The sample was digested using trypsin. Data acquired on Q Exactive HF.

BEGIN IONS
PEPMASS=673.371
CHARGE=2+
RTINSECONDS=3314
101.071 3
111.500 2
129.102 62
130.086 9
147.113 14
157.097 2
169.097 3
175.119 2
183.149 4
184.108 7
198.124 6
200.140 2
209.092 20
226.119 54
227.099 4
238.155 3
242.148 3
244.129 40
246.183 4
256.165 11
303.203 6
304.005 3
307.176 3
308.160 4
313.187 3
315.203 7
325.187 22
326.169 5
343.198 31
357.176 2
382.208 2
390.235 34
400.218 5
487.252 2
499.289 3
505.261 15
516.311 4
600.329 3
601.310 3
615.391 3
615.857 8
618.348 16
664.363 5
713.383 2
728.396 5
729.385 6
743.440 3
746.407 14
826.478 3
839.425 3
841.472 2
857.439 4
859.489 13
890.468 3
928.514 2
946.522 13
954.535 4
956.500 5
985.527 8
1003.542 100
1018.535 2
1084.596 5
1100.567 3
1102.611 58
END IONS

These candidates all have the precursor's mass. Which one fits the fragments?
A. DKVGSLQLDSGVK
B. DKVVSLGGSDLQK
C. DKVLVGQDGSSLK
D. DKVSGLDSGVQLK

A (DKVGSLQLDSGVK). Matched b and y fragment ions: 20 for A, 6 for B, 7 for C and 10 for D.

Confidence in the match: almost certain, 99%
Peak annotations: 101.071: Imm-Q | 129.102: y1-18 | 130.086: y1-17 | 147.113: y1 | 157.097: internal VG | 226.119: b2-18 | 242.148: internal LQ | 244.129: b2 | 246.183: y2 | 303.203: y3 | 315.203: a3 | 325.187: b3-18 | 326.169: b3-17 | 343.198: b3 | 357.176: internal QLD | 382.208: b4-18 | 390.235: y4 | 400.218: b4 | 487.252: b5 | 505.261: y5 | 615.857: y12^2 | 618.348: y6 | 664.363: p-18^2 | 728.396: b7 | 729.385: y7-17 | 746.407: y7 | 841.472: b8 | 859.489: y8 | 928.514: y9-18 | 946.522: y9 | 956.500: b9 | 985.527: y10-18 | 1003.542: y10 | 1084.596: y11-18 | 1100.567: b11 | 1102.611: y11